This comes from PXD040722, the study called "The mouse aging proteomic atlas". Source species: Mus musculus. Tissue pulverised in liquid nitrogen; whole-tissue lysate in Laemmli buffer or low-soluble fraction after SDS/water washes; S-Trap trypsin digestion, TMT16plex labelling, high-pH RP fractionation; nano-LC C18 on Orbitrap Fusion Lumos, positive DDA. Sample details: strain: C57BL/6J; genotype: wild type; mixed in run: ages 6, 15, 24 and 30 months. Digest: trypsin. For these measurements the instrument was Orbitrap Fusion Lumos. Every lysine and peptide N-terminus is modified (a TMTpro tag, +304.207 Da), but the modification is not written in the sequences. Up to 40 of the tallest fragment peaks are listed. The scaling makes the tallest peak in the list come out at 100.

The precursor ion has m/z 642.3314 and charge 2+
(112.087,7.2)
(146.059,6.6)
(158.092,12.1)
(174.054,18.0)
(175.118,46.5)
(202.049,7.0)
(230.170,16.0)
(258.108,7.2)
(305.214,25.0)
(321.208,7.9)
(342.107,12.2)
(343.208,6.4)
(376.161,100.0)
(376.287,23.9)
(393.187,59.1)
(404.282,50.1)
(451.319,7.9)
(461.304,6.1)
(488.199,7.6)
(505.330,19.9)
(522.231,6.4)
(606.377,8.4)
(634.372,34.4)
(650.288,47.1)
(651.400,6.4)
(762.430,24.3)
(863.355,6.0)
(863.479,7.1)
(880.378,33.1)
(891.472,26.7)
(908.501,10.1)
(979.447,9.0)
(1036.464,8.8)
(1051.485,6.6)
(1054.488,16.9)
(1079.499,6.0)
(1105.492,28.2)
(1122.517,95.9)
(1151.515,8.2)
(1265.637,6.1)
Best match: VTEQEW[+31.9898]R
Confidence: 90%
Modified residues: dioxidation on W6
Formula: C49[13C]7H87N13[15N]2O19
Calculated mass: 1282.6478 Da
Error: +0.3 ppm
Bonds covered: 6 of 6
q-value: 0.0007
Precursor neutral mass: 1282.648 Da
Order not fixed by the main ion series: none
What each peak is: imm(R-NH3) 112.087, y1-NH3+ 158.092, y1+ 175.118, EQ internal 258.108, intact tag 305.214, y2-NH3+ 376.161, a1+ 376.287, y2+ 393.187, b1+ 404.282, TEQE internal 488.199, b2+ 505.330, y3+ 522.231, a3+ 606.377, b3+ 634.372, y4+ 650.288, b4+ 762.430, y6-NH3+ 863.355, a5+ 863.479, y6+ 880.378, b5+ 891.472